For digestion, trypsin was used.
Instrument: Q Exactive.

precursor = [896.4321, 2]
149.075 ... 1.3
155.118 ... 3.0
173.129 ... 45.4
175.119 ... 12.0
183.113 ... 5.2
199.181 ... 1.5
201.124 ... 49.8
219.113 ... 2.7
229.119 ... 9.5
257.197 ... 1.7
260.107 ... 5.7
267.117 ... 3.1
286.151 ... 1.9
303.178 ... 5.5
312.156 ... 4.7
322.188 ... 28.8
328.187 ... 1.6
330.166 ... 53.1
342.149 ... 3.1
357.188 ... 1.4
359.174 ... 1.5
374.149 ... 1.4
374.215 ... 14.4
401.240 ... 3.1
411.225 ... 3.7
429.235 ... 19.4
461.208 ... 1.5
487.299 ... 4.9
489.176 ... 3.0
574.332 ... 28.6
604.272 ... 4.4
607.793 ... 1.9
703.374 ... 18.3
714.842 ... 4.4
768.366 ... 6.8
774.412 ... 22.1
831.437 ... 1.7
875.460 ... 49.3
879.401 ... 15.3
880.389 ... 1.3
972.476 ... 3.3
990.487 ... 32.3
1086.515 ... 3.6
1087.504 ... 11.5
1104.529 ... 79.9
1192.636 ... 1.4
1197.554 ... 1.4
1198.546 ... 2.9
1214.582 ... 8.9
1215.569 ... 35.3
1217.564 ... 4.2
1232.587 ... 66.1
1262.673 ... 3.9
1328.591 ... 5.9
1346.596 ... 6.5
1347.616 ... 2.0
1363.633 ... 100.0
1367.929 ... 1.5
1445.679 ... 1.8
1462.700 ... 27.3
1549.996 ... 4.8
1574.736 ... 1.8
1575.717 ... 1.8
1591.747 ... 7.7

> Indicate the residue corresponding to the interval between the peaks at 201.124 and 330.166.
The observed gap, 129.042, agrees with the residue mass of glutamate (E), 129.043.

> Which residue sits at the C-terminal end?
R, that is, arginine.

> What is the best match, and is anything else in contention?
TVEVMQNDTAESLAQR - confident

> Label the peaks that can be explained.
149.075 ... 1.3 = ?
155.118 ... 3.0 = ?
173.129 ... 45.4 = a2
175.119 ... 12.0 = y1
183.113 ... 5.2 = b2-H2O
199.181 ... 1.5 = ?
201.124 ... 49.8 = b2
219.113 ... 2.7 = ?
229.119 ... 9.5 = internal-VE
257.197 ... 1.7 = ?
260.107 ... 5.7 = internal-MQ
267.117 ... 3.1 = ?
286.151 ... 1.9 = y2-NH3
303.178 ... 5.5 = y2
312.156 ... 4.7 = b3-H2O
322.188 ... 28.8 = ?
328.187 ... 1.6 = internal-VEV
330.166 ... 53.1 = b3
342.149 ... 3.1 = ?
357.188 ... 1.4 = y3-NH3
359.174 ... 1.5 = internal-VMQ
374.149 ... 1.4 = internal-MQN
374.215 ... 14.4 = y3
401.240 ... 3.1 = a4
411.225 ... 3.7 = b4-H2O
429.235 ... 19.4 = b4
461.208 ... 1.5 = ?
487.299 ... 4.9 = y4
489.176 ... 3.0 = internal-MQND
574.332 ... 28.6 = y5
604.272 ... 4.4 = ?
607.793 ... 1.9 = y11-H2O++
703.374 ... 18.3 = y6
714.842 ... 4.4 = ?
768.366 ... 6.8 = ?
774.412 ... 22.1 = y7
831.437 ... 1.7 = ?
875.460 ... 49.3 = y8
879.401 ... 15.3 = ?
880.389 ... 1.3 = ?
972.476 ... 3.3 = y9-H2O
990.487 ... 32.3 = y9
1086.515 ... 3.6 = y10-H2O
1087.504 ... 11.5 = y10-NH3
1104.529 ... 79.9 = y10
1192.636 ... 1.4 = ?
1197.554 ... 1.4 = ?
1198.546 ... 2.9 = ?
1214.582 ... 8.9 = y11-H2O
1215.569 ... 35.3 = y11-NH3
1217.564 ... 4.2 = ?
1232.587 ... 66.1 = y11
1262.673 ... 3.9 = ?
1328.591 ... 5.9 = ?
1346.596 ... 6.5 = y12-NH3
1347.616 ... 2.0 = ?
1363.633 ... 100.0 = y12
1367.929 ... 1.5 = ?
1445.679 ... 1.8 = y13-NH3
1462.700 ... 27.3 = y13
1549.996 ... 4.8 = ?
1574.736 ... 1.8 = ?
1575.717 ... 1.8 = ?
1591.747 ... 7.7 = y14

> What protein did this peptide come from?
Phosphoribosylglycinamide formyltransferase (purN, A0A0B7GRV5, Treponema phagedenis), residues 158 to 173.

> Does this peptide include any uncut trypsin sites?
The peptide contains none.